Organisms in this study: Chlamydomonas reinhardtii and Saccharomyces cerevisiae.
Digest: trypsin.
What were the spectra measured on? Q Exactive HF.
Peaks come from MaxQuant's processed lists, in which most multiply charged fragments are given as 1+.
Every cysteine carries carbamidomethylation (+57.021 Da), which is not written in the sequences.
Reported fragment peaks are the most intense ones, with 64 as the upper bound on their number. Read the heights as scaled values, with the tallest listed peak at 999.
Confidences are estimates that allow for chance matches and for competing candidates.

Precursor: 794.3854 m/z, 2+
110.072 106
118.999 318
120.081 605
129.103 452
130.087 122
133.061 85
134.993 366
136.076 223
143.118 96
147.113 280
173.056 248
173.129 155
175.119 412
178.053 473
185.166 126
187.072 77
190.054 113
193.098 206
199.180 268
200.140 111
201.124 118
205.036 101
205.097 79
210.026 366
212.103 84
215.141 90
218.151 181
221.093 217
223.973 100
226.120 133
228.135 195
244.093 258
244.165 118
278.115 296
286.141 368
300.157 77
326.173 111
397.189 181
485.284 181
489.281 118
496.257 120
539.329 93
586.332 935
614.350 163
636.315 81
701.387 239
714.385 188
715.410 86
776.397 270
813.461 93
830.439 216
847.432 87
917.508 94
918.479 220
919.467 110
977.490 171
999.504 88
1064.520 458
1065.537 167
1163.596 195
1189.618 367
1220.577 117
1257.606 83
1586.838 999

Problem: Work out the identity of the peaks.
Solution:
147.11	y1+
218.15	y2+
614.35	y6+
701.39	y7+
830.44	y8+
977.49	y9+
1064.52	y10+
1163.60	y11+
221.09	b2+
278.12	b3+
129.10	y1-H2O+
130.09	y1-NH3+
200.14	y2-H2O+
201.12	y2-NH3+
193.10	a2+
300.16	int LDA
326.17	int PLD
120.08	immonium F
136.08	immonium Y

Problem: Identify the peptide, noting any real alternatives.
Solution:
#1 GYGFVSFESPLDAAK [high, 99%]